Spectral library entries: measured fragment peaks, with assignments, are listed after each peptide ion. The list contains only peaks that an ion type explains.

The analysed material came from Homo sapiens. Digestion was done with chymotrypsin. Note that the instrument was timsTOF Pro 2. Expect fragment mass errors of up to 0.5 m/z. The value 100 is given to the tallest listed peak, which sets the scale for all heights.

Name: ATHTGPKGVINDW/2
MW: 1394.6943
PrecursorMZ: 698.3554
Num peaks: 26
310.18 7 b3
320.16 39 y2
411.23 28 b4
412.24 7 b4 iso1
417.17 7 y3-NH3
434.20 30 y3
468.24 11 b5
547.28 19 y4
596.33 100 b12 2+
612.33 37 y11 2+
662.85 15 y12 2+
676.35 13 b7-NH3
689.36 92 prec-H2O 2+
693.38 9 b7
733.38 5 b8-NH3
849.46 37 b9
850.47 8 b9 iso1
962.53 70 b10
963.54 19 b10 iso1
985.50 17 y9
986.50 6 y9 iso1
1076.58 27 b11
1077.57 14 b11 iso1
1086.54 12 y10
1087.55 8 y10 iso1
1191.58 12 b12
Assignment confidence: 99%

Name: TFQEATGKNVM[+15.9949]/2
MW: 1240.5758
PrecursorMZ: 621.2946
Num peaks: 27
221.16 13 a2
265.15 7 y2
360.20 6 b3-NH3
377.21 29 b3
378.22 7 b3 iso1
478.26 7 a4
488.26 39 b4-H2O
497.26 48 y9 2+
506.25 17 b4
549.29 6 a5
559.27 5 b5-H2O
564.30 51 y5
565.31 14 y5 iso1
577.28 34 b5
612.31 16 prec-H2O 2+
660.31 8 b6-H2O
665.35 100 y6
666.35 37 y6 iso1
736.38 94 y7
737.38 27 y7 iso1
847.40 9 y8-H2O
865.41 81 y8
866.42 47 y8 iso1
976.43 28 y9-NH3
993.46 37 y9
994.46 27 y9 iso1
1076.52 8 b10
Assignment confidence: 99%

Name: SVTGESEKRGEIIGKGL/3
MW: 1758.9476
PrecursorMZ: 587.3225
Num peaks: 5
525.32 51 y15 3+
581.67 17 prec-H2O 3+
736.92 32 y14 2+
786.43 11 y8 or b15 2+
787.44 100 y15 2+
Assignment confidence: 99%